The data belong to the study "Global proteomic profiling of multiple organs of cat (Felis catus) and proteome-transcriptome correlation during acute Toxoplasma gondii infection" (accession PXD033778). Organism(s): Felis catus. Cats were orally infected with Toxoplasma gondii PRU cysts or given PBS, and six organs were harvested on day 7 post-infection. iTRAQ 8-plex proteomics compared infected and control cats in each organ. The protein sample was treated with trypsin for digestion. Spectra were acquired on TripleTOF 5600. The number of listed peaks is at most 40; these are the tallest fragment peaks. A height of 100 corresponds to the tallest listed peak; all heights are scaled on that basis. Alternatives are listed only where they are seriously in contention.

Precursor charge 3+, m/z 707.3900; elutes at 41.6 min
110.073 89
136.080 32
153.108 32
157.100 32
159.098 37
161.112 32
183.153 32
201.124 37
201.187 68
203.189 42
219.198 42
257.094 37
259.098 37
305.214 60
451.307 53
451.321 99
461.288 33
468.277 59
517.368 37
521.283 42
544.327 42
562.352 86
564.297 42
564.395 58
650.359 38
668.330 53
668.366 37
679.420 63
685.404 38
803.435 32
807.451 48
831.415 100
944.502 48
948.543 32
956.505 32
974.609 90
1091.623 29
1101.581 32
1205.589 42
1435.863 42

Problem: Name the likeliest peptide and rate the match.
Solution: [iTRAQ8plex]-DTFYIFNHVDIK[iTRAQ8plex] [99%]

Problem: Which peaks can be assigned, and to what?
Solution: 451.32 is y1; 564.40 is y2; 679.42 is y3; 521.28 is b2; 668.37 is b3; 831.42 is b4; 944.50 is b5; 110.07 is immonium H; 305.21 is tag ion